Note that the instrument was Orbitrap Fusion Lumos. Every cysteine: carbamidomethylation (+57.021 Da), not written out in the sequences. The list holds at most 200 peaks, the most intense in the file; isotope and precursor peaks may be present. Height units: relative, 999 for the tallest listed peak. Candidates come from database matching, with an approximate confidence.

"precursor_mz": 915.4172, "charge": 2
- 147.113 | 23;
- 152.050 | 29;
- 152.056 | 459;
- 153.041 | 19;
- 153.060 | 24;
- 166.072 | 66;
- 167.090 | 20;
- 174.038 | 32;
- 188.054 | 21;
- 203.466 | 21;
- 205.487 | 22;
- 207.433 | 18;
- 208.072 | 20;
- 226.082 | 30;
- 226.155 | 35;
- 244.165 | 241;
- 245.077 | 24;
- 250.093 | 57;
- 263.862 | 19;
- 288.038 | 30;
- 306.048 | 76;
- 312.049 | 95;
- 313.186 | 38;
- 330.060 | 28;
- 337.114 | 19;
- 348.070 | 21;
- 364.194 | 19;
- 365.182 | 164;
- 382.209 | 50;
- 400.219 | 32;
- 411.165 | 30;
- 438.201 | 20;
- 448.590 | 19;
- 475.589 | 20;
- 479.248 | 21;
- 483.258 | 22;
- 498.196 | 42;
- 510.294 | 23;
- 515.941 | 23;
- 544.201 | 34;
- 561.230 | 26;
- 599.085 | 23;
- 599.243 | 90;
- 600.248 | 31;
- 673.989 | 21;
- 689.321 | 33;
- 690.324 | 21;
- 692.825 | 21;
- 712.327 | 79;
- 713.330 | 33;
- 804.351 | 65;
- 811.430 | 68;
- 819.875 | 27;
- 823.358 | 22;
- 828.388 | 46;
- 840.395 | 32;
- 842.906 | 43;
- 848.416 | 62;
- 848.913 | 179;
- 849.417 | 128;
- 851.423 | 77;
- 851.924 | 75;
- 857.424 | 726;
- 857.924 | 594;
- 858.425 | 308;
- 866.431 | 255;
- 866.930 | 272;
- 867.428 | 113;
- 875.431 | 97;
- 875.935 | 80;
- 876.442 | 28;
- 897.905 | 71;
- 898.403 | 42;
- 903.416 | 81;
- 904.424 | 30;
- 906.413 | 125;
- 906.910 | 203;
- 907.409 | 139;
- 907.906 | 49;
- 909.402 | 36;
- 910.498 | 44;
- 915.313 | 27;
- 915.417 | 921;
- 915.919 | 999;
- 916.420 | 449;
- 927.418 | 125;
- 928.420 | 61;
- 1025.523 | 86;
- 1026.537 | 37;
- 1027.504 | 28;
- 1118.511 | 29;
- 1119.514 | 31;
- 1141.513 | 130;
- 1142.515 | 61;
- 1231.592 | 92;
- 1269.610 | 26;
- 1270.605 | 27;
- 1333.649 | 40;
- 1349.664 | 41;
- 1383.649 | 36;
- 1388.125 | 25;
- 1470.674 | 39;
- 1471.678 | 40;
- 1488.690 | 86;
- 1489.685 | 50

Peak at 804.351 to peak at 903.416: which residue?
The two peaks differ by 99.065; this matches valine (V), residue mass 99.068.

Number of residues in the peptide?
17 amino acid residues.

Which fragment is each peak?
147.113 y1 +K, 244.165 y2 +P, 411.165 y3 +S[Phospho], 498.196 y4 +S, 599.243 y5 +T, 712.327 y6 +I, 840.395 y7 +Q, 927.418 y8 +S, 1141.513 y10 +DV, 1269.610 y11 +K, 1383.649 y12 +N, 828.388 y15^2 +GTN, 561.230 b6, 689.321 b7 +K, 804.351 b8 +D, 903.416 b9 +V, 1118.511 b11 +SQ, 1231.592 b12 +I, 226.155 y2-H2O, 313.186 y3-H3PO4, 400.219 y4-H3PO4, 823.358 y7-NH3, 909.402 y8-H2O, 819.875 y15-NH3^2, 544.201 b6-NH3, 1488.690 b15-H3PO4, 875.431 a9, 866.431 precursor-H3PO4^2, 906.413 precursor-H2O^2, 906.910 precursor-NH3^2, 915.417 precursor^2, 600.248 y5 iso1, 690.324 b7 iso1, 713.330 y6 iso1, 866.930 precursor-H3PO4^2 iso1, 867.428 precursor-H3PO4^2 iso2, 876.442 a9 iso1, 904.424 b9 iso1, 907.409 precursor-NH3^2 iso1, 907.906 precursor-NH3^2 iso2, 915.919 precursor^2 iso1, 916.420 precursor^2 iso2, 928.420 y8 iso1, 1119.514 b11 iso1, 1142.515 y10 iso1, 1270.605 y11 iso1, 1489.685 b15-H3PO4 iso1

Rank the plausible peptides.
SSGTNNKDVSQITSS[Phospho]PK, 98%

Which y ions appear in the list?
y1, y2, y3, y4, y5, y6, y7, y8, y10, y11, y12 and y15.

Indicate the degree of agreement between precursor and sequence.
Error in ppm: -0.3 (calculated m/z 915.4175).

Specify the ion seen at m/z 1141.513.
The signal at m/z 1141.513 corresponds to y10, namely the last 10 residues (DVSQITSSPK), charge 1+.